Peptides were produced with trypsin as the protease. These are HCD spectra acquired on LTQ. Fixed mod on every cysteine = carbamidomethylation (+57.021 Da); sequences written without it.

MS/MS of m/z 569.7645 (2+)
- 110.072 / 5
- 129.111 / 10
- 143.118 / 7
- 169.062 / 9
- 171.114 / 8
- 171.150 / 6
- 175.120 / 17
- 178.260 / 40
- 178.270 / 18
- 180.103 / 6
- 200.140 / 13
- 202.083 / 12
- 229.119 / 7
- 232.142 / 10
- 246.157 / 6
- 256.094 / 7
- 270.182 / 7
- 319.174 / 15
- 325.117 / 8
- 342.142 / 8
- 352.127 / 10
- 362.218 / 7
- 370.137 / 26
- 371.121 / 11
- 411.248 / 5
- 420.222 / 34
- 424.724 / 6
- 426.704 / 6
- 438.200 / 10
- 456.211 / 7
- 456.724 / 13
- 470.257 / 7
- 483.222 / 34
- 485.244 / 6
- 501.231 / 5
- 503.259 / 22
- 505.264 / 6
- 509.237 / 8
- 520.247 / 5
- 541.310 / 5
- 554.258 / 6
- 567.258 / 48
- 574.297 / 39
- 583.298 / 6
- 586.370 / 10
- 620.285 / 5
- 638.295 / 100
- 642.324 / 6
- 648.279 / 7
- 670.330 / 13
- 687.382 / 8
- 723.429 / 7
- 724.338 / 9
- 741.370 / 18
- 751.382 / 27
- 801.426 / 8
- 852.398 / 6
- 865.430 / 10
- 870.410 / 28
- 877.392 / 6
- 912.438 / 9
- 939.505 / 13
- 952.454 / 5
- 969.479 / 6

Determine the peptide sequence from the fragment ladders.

For precursor m/z 569.7645 and charge 2+: neutral mass 1137.514 Da.

Start at 19.018 (water plus a proton) and follow the y series from the C-terminus:
y1 175.120: +156.102 = R
y2 232.142: +57.022 = G
y3 319.174: +87.032 = S
y4 420.222: +101.048 = T
y5 567.258: +147.036 = M(+15.99)
y6 638.295: +71.037 = A
y7 751.382: +113.087 = L/I
y8 865.430: +114.048 = N
y9 952.454: +87.024 = S
Last y ion to whole peptide (MH+): 186.07 = a gap consistent with W, or A + D, or E + G

What the steps support is [186.07]SNLAM[+15.9949]TSGR; they leave the rest open. L stands for leucine or isoleucine, which have the same mass.

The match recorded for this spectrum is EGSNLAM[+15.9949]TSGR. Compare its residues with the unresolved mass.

The gap of 186.07 is EG, calculated 186.064.
Whole peptide: calculated 1137.508 Da, measured 1137.514.

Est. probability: 99%
Interpreted peaks: b2-H2O 169.062; y1 175.120; internal SN 202.083; y2 232.142; b3-H2O 256.094; y3 319.174; b4-H2O 370.137; b4-NH3 371.121; y4 420.222; b5-H2O 483.222; b5 501.231; y5-CH4SO 503.259; b6-H2O 554.258; y5 567.258; y6-CH4SO 574.297; y6-H2O 620.285; y6 638.295; y7-CH4SO 687.382; y7 751.382; y8-CH4SO 801.426; y8 865.430; y9 952.454